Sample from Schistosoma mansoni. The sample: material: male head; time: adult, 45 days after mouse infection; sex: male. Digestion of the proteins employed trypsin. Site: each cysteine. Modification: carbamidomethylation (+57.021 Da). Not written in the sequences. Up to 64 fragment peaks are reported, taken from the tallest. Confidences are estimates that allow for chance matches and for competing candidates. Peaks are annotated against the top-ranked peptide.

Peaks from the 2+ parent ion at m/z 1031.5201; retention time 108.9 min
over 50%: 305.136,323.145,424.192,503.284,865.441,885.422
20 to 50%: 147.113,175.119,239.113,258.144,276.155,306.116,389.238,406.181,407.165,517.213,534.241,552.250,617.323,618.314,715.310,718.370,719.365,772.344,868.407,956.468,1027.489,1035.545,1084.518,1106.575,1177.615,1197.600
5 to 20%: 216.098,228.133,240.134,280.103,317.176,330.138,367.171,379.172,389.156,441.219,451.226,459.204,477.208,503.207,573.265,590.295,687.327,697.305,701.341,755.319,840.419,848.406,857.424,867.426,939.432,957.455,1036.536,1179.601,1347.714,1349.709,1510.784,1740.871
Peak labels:
323.145 → b(3)
305.136 → b(3)-H2O
865.441 → y(7)
424.192 → b(4)
503.284 → y(4)
885.422 → b(8)
258.144 → y(2)-H2O
718.370 → y(6)
147.113 → y(1)
534.241 → b(5)-H2O
1177.615 → y(11)
772.344 → b(7)
276.155 → y(2)
1106.575 → y(10)
552.250 → b(5)
715.310 → b(6)
406.181 → b(4)-H2O
239.113 → internal HT
1027.489 → b(10)
389.238 → y(3)
1084.518 → b(11)
1035.545 → y(9)
306.116 → b(3)-NH3
407.165 → b(4)-NH3
956.468 → b(9)
1197.600 → b(12)
617.323 → y(5)
701.341 → y(6)-NH3
755.319 → b(7)-NH3
1347.714 → y(13)
939.432 → b(9)-NH3
228.133 → internal NL
216.098 → internal TN
848.406 → y(7)-NH3
590.295 → b(12)-H2O²⁺
857.424 → a(8)
1510.784 → y(14)
330.138 → internal TNN
1179.601 → b(12)-H2O
367.171 → internal HTQ
697.305 → b(6)-H2O
477.208 → internal FTNN
Possible sequences: {"ANHTQYGLAAGIFTNNLEK": "near certain, 99%"}
Elemental formula: C91H140N26O29 | Calculated monoisotopic mass: 2061.0280 Da | Precursor error: -1.1 ppm | Matched intensity: 78% | Bond coverage: 16 of 18 | Source protein: Putative aldehyde dehydrogenase (G4VN20) | Observed mass: 2061.026 Da